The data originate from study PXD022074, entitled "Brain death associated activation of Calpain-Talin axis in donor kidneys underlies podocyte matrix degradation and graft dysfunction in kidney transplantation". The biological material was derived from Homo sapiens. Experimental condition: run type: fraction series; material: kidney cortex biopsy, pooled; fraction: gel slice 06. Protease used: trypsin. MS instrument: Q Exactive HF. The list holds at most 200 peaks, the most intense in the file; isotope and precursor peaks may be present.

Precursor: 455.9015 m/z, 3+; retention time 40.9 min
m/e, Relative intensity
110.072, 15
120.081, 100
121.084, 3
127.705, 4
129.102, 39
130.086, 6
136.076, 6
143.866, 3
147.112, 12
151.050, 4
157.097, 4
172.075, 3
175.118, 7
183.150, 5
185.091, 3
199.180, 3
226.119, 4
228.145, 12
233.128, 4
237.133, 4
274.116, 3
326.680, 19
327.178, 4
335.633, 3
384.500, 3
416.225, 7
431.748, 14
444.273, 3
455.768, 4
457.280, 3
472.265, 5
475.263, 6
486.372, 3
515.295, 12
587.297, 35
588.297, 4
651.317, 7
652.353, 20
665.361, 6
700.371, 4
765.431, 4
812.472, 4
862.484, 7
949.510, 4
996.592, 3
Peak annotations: imm F = 120.08 | y6+ = 652.35 | y6++ = 326.68 | imm H = 110.07 | y8++ = 431.75 | y5+ = 515.30 | y4+ = 416.23 | y8+ = 862.48 | y1+ = 175.12 | y9++ = 475.26 | y7+ = 765.43 | y6++ isotope = 327.18 | internal PS-CO = 157.10 | internal HV = 237.13 | y9+ = 949.51 | imm F isotope = 121.08 | internal PS = 185.09
Ranked matches:
1. GDFPSPIHVSGPR - 99%
Mods: none; Theoretical neutral mass: 1364.6837 Da; Intensity explained: 55%; Backbone bonds with an ion: 7 of 12; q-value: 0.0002; Protein match: Diamine oxidase [copper-containing] (AOC1, P19801); Position in protein: 289-301; Measured neutral mass: 1364.683 Da